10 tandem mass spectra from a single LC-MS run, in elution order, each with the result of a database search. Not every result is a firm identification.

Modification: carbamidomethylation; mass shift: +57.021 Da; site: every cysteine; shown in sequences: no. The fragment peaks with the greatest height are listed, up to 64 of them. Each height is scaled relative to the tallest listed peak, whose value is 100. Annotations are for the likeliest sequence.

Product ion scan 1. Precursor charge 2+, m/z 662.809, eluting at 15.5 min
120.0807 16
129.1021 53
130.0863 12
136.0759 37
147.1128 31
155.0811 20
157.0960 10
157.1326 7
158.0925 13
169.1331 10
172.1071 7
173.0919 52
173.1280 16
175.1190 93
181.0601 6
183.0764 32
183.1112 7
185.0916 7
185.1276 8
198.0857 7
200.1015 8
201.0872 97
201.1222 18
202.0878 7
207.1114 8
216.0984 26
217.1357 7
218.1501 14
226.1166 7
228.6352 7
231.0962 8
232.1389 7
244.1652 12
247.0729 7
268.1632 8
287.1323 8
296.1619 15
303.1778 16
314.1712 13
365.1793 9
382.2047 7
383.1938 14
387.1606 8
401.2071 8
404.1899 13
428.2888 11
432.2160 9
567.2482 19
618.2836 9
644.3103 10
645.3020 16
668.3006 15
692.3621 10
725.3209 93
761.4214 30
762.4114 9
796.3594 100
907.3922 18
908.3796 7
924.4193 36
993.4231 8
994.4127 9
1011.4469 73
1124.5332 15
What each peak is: {"796.36": "y7+", "201.09": "b2+", "175.12": "y1+", "725.32": "y6+", "1011.45": "y9+", "173.09": "a2+", "136.08": "imm Y", "924.42": "y8+", "183.08": "b2-H2O+", "216.10": "SQ internal", "567.25": "y4+", "907.39": "y8-NH3+", "201.12": "LS internal", "173.13": "LS-CO internal", "668.30": "y5+", "296.16": "b3-H2O+", "1124.53": "y10+", "383.19": "b4-H2O+", "404.19": "y3+", "314.17": "b3+", "158.09": "y1-NH3+", "200.10": "QA internal", "185.13": "AL internal", "401.21": "b4+", "387.16": "y3-NH3+", "172.11": "QA-CO internal", "198.09": "SQ-H2O internal", "157.13": "AL-CO internal", "183.11": "LS-H2O internal"}
First choice: EALSQAGTYNDR (confident, 99%)
Elemental formula: C54H85N17O22
Theoretical neutral mass: 1323.6055 Da
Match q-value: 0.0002

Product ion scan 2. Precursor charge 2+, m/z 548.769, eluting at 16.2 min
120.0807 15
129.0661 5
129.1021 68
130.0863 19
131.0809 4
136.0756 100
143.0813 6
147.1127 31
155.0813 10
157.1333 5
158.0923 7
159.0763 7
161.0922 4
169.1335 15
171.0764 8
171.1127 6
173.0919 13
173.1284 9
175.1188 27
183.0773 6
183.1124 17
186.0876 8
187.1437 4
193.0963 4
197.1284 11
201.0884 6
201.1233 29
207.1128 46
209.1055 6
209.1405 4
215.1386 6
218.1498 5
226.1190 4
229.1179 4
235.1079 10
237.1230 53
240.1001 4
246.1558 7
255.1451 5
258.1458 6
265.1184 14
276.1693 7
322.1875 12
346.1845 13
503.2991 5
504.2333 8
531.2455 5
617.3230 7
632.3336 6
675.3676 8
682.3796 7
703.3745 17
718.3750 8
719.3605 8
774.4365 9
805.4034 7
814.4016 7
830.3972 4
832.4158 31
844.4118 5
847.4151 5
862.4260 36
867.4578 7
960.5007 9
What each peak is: {"136.08": "imm Y", "207.11": "a2+", "862.43": "y8+", "175.12": "y1+", "235.11": "b2+", "718.38": "y6+", "246.16": "y2+", "617.32": "y5+", "805.40": "y7+", "158.09": "y1-NH3+", "844.41": "y8-H2O+"}
First choice: AYGSTIEEAR (confident, 99%)
Elemental formula: C46H73N13O18
Theoretical neutral mass: 1095.5197 Da
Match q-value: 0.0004

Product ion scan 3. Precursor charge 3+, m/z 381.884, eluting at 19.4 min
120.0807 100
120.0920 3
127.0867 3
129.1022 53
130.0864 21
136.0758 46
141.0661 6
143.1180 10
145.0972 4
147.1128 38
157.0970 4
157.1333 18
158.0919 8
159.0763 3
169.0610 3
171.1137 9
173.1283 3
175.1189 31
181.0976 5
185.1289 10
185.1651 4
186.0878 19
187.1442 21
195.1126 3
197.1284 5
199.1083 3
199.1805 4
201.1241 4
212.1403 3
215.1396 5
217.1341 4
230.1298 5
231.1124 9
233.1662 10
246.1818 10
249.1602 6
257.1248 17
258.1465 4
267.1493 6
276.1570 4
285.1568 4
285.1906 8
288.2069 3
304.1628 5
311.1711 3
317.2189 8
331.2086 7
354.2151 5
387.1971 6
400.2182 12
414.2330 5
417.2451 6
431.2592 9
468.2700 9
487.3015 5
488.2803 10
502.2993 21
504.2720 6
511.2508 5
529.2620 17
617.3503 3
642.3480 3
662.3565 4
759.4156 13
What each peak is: {"129.10": "y1-H2O+", "147.11": "y1+", "130.09": "y1-NH3+", "502.30": "y5+", "257.12": "ANA internal", "529.26": "b5+", "400.22": "b4+", "246.18": "y2+", "431.26": "y4+", "285.19": "b3+", "317.22": "y3+", "511.25": "b5-H2O+", "414.23": "y4-NH3+", "285.16": "NAV internal", "642.35": "b6+"}
First choice: KGVDELANAVK (confident, 99%)
Elemental formula: C49H86N14O17
Theoretical neutral mass: 1142.6295 Da
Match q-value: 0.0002

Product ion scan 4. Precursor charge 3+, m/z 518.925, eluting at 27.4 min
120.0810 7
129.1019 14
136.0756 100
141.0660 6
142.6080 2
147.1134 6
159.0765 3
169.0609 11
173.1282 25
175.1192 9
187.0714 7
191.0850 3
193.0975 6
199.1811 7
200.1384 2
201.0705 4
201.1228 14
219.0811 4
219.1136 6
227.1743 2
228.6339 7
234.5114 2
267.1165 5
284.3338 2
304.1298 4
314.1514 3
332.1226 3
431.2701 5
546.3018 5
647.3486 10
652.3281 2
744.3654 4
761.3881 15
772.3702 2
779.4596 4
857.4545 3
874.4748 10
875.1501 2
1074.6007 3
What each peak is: {"136.08": "imm Y", "173.13": "SL-CO internal", "761.39": "y6+", "201.12": "SL internal", "169.06": "b2-H2O+", "647.35": "y5+", "874.47": "y7+", "175.12": "y1+", "199.18": "LL-CO internal", "187.07": "b2+", "431.27": "y3+", "546.30": "y4+", "744.37": "y6-NH3+", "219.08": "MS internal", "201.07": "MS-H2O internal", "191.09": "MS-CO internal", "332.12": "b3-H2O+", "1074.60": "y9+", "159.08": "a2+", "857.45": "y7-NH3+", "227.17": "LL internal"}
First choice: EGYMSLLNTDQKR (confident, 99%)
Elemental formula: C65H107N19O23S
Theoretical neutral mass: 1553.7508 Da
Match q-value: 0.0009

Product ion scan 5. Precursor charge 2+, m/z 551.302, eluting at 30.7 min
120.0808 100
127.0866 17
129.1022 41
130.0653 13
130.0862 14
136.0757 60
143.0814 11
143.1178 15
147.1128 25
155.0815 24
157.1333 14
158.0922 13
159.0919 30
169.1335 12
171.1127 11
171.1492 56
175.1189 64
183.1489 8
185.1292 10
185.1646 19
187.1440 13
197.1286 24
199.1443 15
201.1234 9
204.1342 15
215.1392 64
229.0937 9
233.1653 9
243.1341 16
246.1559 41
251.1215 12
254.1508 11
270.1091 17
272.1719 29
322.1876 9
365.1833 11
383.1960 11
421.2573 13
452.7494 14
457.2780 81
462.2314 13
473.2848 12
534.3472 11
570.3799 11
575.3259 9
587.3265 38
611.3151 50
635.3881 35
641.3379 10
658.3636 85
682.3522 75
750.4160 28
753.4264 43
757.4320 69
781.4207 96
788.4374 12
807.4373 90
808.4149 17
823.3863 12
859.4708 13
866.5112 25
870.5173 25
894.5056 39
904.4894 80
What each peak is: {"457.28": "y5+", "215.14": "a2+", "129.10": "y1-H2O+", "147.11": "y1+", "243.13": "b2+", "204.13": "y2+", "130.09": "y1-NH3+", "859.47": "y9+", "788.44": "y8+", "383.20": "b4-H2O+"}
First choice: ELASMIPGVGK (fairly confident, 90%)
Elemental formula: C48H84N12O15S
Theoretical neutral mass: 1100.5900 Da
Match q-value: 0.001
Looks chimeric with: RPELDAVIVANNIAR, 3+, precursor 550.98. Ions: y1+ 175.12, y2+ 246.16, y4+ 473.28, y5+ 587.33, b5+ 611.32, y6+ 658.36, b6+ 682.35, y7+ 757.43, b7+ 781.42, y8+ 870.52, b8+ 894.51

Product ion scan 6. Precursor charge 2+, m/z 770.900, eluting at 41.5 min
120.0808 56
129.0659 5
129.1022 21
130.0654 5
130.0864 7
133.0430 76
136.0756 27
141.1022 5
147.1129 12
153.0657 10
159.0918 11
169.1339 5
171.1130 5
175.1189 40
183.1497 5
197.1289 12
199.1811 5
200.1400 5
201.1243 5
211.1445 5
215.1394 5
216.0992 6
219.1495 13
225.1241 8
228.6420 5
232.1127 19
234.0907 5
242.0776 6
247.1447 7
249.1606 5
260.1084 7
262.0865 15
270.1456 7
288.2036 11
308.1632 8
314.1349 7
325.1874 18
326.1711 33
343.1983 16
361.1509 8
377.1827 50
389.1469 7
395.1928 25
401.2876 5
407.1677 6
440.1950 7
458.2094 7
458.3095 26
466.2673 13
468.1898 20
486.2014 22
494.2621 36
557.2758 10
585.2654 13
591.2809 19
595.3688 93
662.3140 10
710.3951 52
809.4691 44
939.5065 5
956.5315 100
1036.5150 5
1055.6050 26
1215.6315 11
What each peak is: {"956.53": "y8+", "595.37": "y5+", "133.04": "imm C(cam)", "120.08": "imm F", "710.40": "y6+", "809.47": "y7+", "175.12": "y1+", "326.17": "b3+", "458.31": "y4+", "1055.61": "y9+", "486.20": "b4+", "468.19": "b4-H2O+", "232.11": "CV-CO internal", "262.09": "TC internal", "585.27": "b5+", "219.15": "VF-CO internal", "197.13": "a2+", "288.20": "y2+", "1215.63": "y10+", "557.28": "a5+", "225.12": "b2+", "308.16": "b3-H2O+", "458.21": "a4+", "260.11": "CV internal", "247.14": "VF internal", "215.14": "LT internal", "171.11": "GL internal", "939.51": "y8-NH3+", "401.29": "y3+", "234.09": "TC-CO internal"}
First choice: (-17.03)-QLTCVFVDHGLLR (confident, 99%)
Elemental formula: C69H109N19O19S
Theoretical neutral mass: 1539.7868 Da
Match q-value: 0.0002

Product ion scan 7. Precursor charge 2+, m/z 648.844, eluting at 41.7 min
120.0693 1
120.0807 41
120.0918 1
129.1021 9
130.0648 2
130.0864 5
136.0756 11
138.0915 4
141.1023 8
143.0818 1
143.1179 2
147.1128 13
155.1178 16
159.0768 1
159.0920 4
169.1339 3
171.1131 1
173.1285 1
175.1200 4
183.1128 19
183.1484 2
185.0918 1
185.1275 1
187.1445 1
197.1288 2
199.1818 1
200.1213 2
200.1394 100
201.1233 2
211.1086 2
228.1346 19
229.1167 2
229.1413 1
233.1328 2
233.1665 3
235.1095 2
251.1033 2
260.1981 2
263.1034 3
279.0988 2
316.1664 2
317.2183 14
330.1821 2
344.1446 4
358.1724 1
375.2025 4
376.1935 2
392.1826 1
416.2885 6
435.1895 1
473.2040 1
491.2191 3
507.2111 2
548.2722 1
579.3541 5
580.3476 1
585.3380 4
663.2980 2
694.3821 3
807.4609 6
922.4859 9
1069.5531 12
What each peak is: {"200.14": "a2+", "120.08": "imm F", "228.13": "b2+", "317.22": "y3+", "147.11": "y1+", "1069.55": "y9+", "136.08": "imm Y", "922.49": "y8+", "129.10": "y1-H2O+", "416.29": "y4+", "807.46": "y7+", "130.09": "y1-NH3+", "579.35": "y5+", "344.14": "DLD internal", "375.20": "b3+", "263.10": "FD internal", "694.38": "y6+", "201.12": "DL-CO internal", "143.12": "GI-CO internal", "235.11": "FD-CO internal", "260.20": "y2+", "507.21": "DLDY internal", "279.10": "DY internal", "229.12": "DL internal", "211.11": "b2-NH3+", "251.10": "DY-CO internal", "171.11": "GI internal", "473.20": "b4-NH3+", "435.19": "DYVG internal", "358.17": "b3-NH3+", "392.18": "LDY internal"}
First choice: NLFDLDYVGIK (confident, 99%)
Elemental formula: C61H93N13O18
Theoretical neutral mass: 1295.6762 Da
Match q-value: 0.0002

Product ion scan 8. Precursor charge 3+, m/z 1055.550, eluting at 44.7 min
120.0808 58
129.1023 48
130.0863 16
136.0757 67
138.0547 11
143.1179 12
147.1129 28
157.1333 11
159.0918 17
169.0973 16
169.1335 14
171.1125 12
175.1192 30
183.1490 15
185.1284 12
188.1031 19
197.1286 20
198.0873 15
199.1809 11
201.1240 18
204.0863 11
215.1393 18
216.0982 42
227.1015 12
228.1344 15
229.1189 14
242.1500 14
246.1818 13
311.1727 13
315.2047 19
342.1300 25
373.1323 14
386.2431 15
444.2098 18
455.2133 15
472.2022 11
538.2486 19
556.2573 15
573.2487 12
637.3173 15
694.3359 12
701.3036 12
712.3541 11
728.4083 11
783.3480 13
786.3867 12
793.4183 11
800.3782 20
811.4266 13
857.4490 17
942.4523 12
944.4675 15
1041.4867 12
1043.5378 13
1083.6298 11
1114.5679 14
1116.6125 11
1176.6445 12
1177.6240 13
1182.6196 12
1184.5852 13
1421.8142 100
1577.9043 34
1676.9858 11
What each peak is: {"129.10": "y1-H2O+", "147.11": "y1+", "315.20": "y3+", "201.12": "y2-NH3+", "857.45": "y9+", "130.09": "y1-NH3+", "386.24": "y4+", "944.47": "y10+", "1114.57": "y12+", "1043.54": "y11+", "1184.59": "b12+", "185.13": "b2+", "786.39": "y8+", "157.13": "a2+"}
First choice: IAANETGLEGLDPVLNGTTAIAVSADDAVAPAK (fairly confident, 90%)
Elemental formula: C136H226N36O50
Theoretical neutral mass: 3163.6249 Da
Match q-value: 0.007

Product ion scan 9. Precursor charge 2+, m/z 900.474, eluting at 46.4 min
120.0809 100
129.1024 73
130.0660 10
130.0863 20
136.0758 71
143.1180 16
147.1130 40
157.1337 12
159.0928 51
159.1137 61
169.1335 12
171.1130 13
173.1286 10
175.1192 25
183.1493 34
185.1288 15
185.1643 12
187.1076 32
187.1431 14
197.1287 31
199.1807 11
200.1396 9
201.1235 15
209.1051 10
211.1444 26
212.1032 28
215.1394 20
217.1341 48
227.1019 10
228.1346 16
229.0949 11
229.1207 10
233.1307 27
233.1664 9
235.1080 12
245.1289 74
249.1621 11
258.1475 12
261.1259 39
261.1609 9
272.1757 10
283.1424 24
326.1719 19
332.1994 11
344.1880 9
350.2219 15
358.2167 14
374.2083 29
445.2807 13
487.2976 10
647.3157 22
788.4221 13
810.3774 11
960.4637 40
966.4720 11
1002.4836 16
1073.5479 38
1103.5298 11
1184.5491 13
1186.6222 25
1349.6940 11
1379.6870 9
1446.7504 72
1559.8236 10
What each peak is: {"129.10": "y1-H2O+", "147.11": "y1+", "212.10": "b2+", "283.14": "b3+", "130.09": "y1-NH3+", "258.15": "y2-H2O+"}
First choice: NPAIILADGVIGQMMEK (tentative, 45%)

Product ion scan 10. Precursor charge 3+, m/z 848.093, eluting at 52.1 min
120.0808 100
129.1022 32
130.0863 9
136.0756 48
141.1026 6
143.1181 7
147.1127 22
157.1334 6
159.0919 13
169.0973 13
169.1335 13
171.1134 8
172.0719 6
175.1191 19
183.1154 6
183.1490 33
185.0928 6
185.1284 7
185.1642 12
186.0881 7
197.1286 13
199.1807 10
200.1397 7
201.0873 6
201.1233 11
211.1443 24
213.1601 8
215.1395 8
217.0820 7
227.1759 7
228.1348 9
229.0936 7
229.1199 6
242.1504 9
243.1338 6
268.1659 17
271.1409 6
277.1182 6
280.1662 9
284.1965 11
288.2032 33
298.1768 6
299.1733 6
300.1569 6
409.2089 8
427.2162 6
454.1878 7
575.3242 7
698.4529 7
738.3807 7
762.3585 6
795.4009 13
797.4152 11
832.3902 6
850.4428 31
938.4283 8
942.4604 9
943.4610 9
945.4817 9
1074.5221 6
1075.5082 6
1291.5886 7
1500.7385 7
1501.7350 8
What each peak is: {"120.08": "imm F", "136.08": "imm Y", "288.20": "y2+", "175.12": "y1+", "795.40": "y7+", "797.42": "b8+", "280.17": "PLS-H2O internal", "943.46": "y8+ iso1", "942.46": "y8+", "738.38": "y6+", "298.18": "PLS internal", "271.14": "b3+", "427.22": "PLSE internal", "299.17": "INA internal", "172.07": "b2+"}
First choice: NGVEVINAFVPLSEMFGYATDLR (fairly confident, 90%)
Elemental formula: C115H176N28O35S
Theoretical neutral mass: 2541.2574 Da
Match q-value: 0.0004

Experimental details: enzyme=trypsin. Acquisition: HCD on Q Exactive HF.